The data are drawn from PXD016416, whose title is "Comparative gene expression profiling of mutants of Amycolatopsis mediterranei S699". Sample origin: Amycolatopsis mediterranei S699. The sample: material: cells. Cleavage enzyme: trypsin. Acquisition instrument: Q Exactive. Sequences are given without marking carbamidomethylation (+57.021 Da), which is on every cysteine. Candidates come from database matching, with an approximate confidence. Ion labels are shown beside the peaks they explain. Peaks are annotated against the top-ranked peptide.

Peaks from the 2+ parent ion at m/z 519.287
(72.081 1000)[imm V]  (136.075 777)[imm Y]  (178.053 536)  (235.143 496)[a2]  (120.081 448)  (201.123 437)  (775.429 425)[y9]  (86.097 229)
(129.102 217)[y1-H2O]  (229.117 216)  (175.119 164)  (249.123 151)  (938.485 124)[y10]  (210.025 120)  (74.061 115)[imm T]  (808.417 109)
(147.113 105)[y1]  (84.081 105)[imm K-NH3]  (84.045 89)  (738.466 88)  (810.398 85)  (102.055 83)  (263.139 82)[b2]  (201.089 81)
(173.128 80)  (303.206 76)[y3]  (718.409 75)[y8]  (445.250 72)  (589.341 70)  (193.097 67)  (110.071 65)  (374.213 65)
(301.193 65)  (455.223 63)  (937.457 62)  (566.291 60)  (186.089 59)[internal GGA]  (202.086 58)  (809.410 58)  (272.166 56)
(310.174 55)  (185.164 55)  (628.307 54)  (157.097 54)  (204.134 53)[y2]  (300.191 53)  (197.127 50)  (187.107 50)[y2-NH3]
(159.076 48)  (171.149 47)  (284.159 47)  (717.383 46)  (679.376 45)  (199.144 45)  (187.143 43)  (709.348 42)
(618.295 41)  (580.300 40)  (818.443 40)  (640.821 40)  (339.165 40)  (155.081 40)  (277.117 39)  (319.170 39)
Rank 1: VYGGATSVVGK
Probability: 0.99
Competing matches: none
Molecular formula: C46H76N12O15
Share of listed intensity explained: 45%
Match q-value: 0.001
Protein: DeoR family transcriptional regulator (RAM_42785, A0A9R0UDJ2)
Organism: Amycolatopsis mediterranei
Order not shown by the fragments: G4-V8